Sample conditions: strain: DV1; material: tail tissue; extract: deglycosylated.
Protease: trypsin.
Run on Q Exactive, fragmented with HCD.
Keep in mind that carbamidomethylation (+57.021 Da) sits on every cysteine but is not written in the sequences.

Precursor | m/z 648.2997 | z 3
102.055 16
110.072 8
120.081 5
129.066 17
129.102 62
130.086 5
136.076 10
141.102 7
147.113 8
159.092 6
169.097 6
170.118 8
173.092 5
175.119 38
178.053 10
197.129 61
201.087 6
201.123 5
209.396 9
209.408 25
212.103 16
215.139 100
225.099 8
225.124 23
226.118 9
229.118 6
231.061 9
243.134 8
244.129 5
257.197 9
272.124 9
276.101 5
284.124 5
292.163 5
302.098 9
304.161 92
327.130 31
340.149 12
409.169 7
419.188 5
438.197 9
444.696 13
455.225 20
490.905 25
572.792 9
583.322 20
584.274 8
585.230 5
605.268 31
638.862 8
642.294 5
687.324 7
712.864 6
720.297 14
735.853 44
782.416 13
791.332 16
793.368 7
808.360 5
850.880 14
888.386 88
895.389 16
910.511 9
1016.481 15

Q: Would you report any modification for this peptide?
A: No, there is none to report.

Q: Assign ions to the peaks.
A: y1 +R 175.119, y2 +E 304.161, y3 +D 419.188, y4 +W 605.268, y5 +D 720.297, y6 +A 791.332, y7 +P 888.386, y7(2+) 444.696, y8 +K 1016.481, y9(2+) +K 572.792, y11(2+) +ND 687.324, y12(2+) +P 735.853, y13(2+) +D 793.368, y14(2+) +D 850.880, b2 +EI 243.134, b2-H2O 225.124, b3-H2O 340.149, a1 102.055, a2 215.139, precursor-H2O(3+) 642.294, internal PA-CO 141.102, internal PA 169.097, internal ID-CO 201.123, internal PN 212.103, internal ID 229.118, internal DD 231.061, internal DK 244.129, internal KK 257.197, internal PAD 284.124, internal DPN 327.130, internal PNDK 455.225, internal PNDKK 583.322, internal PADWD 585.230, Imm-W 159.092

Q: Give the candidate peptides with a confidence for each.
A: EIDDPNDKKPADWDER
Estimated confidence: 99%
Runners-up: none in contention

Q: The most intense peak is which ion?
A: The peak at m/z 215.139 belongs to a2, i.e. the first 2 residues (EI), charge 1+, minus CO.

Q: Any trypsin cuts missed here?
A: Yes: after K8 (1 in all).

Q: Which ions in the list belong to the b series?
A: b2.